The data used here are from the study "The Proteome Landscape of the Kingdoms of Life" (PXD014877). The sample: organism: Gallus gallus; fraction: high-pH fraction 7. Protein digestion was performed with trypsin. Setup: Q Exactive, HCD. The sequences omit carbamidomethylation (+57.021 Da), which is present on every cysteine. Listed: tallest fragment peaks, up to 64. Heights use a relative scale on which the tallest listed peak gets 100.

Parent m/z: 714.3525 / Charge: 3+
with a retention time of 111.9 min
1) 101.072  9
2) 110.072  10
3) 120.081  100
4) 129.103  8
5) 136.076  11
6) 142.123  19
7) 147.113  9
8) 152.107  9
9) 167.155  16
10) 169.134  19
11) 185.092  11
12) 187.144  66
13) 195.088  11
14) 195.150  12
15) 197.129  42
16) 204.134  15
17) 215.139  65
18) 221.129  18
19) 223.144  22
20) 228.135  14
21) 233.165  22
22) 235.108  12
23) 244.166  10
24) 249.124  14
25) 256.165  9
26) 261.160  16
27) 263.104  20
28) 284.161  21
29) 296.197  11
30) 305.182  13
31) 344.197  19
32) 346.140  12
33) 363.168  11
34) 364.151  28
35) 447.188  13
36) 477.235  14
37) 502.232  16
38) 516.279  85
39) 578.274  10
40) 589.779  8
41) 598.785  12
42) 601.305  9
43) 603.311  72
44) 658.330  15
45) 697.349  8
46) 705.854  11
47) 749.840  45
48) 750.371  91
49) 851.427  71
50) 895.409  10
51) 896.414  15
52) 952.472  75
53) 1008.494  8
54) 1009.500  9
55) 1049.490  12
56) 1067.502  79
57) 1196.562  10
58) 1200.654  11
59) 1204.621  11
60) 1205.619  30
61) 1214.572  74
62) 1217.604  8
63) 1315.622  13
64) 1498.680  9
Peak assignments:
y1+: 147.113
y5+: 658.330
y8+: 1008.494
y12+: 1498.680
y12++: 749.840
b2+: 261.160
y1-H2O+: 129.103
a2+: 233.165
imm. H: 110.072
imm. F: 120.081
imm. Y: 136.076
y8+ iso1: 1009.500
ID: FLSPVVPN[Deamidated]YDNVHPNYHK, very low, 25%; or FLSPVVPNYDN[Deamidated]VHPNYHK, very low, 15%
These differ only in where the modification sits.
Observed mass: 2140.036 Da